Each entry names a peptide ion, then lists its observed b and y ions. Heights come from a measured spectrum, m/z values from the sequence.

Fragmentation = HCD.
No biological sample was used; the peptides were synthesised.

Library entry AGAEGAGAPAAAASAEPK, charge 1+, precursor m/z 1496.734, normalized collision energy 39
129.066  0.10 "b2"
147.113  0.11 "y1"
200.103  0.13 "b3"
244.166  1.00 "y2"
329.146  0.12 "b4"
373.208  0.05 "y3"
386.167  0.19 "b5"
444.245  0.08 "y4"
457.204  0.13 "b6"
514.226  0.19 "b7"
531.277  0.19 "y5"
585.263  0.20 "b8"
602.314  0.14 "y6"
673.352  0.09 "y7"
682.315  0.05 "b9"
744.389  0.08 "y8"
753.353  0.06 "b10"
824.390  0.05 "b11"
895.427  0.02 "b12"
912.479  0.17 "y10"
983.516  0.02 "y11"
1040.537  0.02 "y12"
1168.596  0.01 "y14"

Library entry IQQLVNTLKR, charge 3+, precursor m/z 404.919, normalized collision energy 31
175.119  0.32 "y1"
242.150  0.26 "b2"
259.176  0.04 "y4^2"
303.214  0.17 "y2"
316.198  0.18 "y5^2"
365.732  0.22 "y6^2"
370.208  0.10 "b3"
416.298  0.19 "y3"
422.274  0.16 "y7^2"
483.293  0.02 "b4"
486.303  0.04 "y8^2"
517.346  0.32 "y4"
550.333  0.01 "y9^2"
631.389  1.00 "y5"
730.457  0.74 "y6"
843.541  0.30 "y7"
971.600  0.02 "y8"

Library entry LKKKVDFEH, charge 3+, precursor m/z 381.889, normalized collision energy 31
156.077  1.00 "y1"
242.186  0.03 "b2"
249.692  0.02 "b4^2"
285.119  0.11 "y2"
299.226  0.06 "b5^2"
356.739  0.04 "b6^2"
387.693  0.07 "y6^2"
432.188  0.18 "y3"
451.740  0.39 "y7^2"
494.795  0.03 "b8^2"
515.788  0.52 "y8^2"
547.215  0.23 "y4"
646.283  0.26 "y5"
774.378  0.29 "y6"
902.473  0.09 "y7"

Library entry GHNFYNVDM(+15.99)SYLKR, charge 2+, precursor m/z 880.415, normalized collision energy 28
175.119  0.11 "y1"
195.088  0.45 "b2"
303.214  0.09 "y2"
309.131  0.27 "b3"
416.298  0.23 "y3"
456.199  0.73 "b4"
579.361  0.07 "y4"
619.262  1.00 "b5"
652.819  0.02 "y10^2"
729.311  0.14 "b12^2"
733.305  0.48 "b6"
783.375  0.20 "y12^2"
813.429  0.09 "y6"
832.374  0.07 "b7"
851.904  0.05 "y13^2"
928.456  0.11 "y7"
947.401  0.05 "b8"
1027.524  0.07 "y8"
1141.567  0.18 "y9"
1304.630  0.16 "y10"
1451.699  0.09 "y11"
1565.742  0.11 "y12"

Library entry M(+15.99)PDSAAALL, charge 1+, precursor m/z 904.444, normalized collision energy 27
245.095  0.14 "b2"
245.186  0.02 "y2"
360.122  0.13 "b3"
447.154  0.19 "b4"
518.192  0.36 "b5"
545.329  0.03 "y6"
589.229  0.69 "b6"
660.266  1.00 "b7"
773.350  0.56 "b8"

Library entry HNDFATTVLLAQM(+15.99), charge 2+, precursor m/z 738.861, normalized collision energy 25
166.053  0.74 "y1"
252.109  0.05 "b2"
294.112  0.93 "y2"
365.149  1.00 "y3"
367.136  0.04 "b3"
394.172  0.02 "b7^2"
443.706  0.26 "b8^2"
478.233  0.43 "y4"
500.248  0.62 "b9^2"
514.204  0.06 "b4"
556.790  0.41 "b10^2"
585.242  0.13 "b5"
591.317  0.35 "y5"
592.309  0.21 "b11^2"
656.338  0.01 "b12^2"
686.289  0.10 "b6"
690.385  0.05 "y6"
787.337  0.14 "b7"
791.433  0.03 "y7"
886.405  0.62 "b8"
892.481  0.03 "y8"
999.489  0.95 "b9"
1112.573  0.94 "b10"
1183.611  0.77 "b11"
1311.669  0.21 "b12"

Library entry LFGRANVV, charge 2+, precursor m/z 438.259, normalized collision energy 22
118.086  0.24 "y1"
217.155  0.09 "y2"
261.160  0.27 "b2"
330.185  0.07 "b6^2"
379.719  0.32 "b7^2"
381.716  0.07 "y7^2"
545.319  0.02 "b5"
615.357  1.00 "y6"
659.362  0.24 "b6"
758.431  0.42 "b7"
762.426  0.37 "y7"

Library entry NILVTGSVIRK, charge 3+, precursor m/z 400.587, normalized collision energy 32
147.113  0.11 "y1"
208.653  0.03 "y3^2"
228.134  0.16 "b2"
258.187  0.04 "y4^2"
301.703  0.05 "y5^2"
303.214  0.09 "y2"
330.214  0.13 "y6^2"
341.218  0.04 "b3"
380.737  0.44 "y7^2"
416.298  0.33 "y3"
430.272  0.17 "y8^2"
486.814  0.05 "y9^2"
515.366  0.15 "y4"
602.398  0.17 "y5"
659.420  0.53 "y6"
760.468  1.00 "y7"
859.536  0.11 "y8"

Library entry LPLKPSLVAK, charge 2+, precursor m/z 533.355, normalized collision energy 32
147.113  0.14 "y1"
211.144  0.30 "b2"
218.150  0.17 "y2"
317.218  0.04 "y3"
324.228  0.07 "b3"
371.745  0.06 "y7^2"
428.287  0.02 "y8^2"
430.302  0.01 "y4"
452.323  0.07 "b4"
476.813  1.00 "y9^2"
517.334  0.01 "y5"
614.387  0.64 "y6"
636.408  0.02 "b6"
742.482  0.26 "y7"
749.492  0.05 "b7"
848.560  0.09 "b8"
855.566  0.23 "y8"
919.598  0.06 "b9"
952.619  0.10 "y9"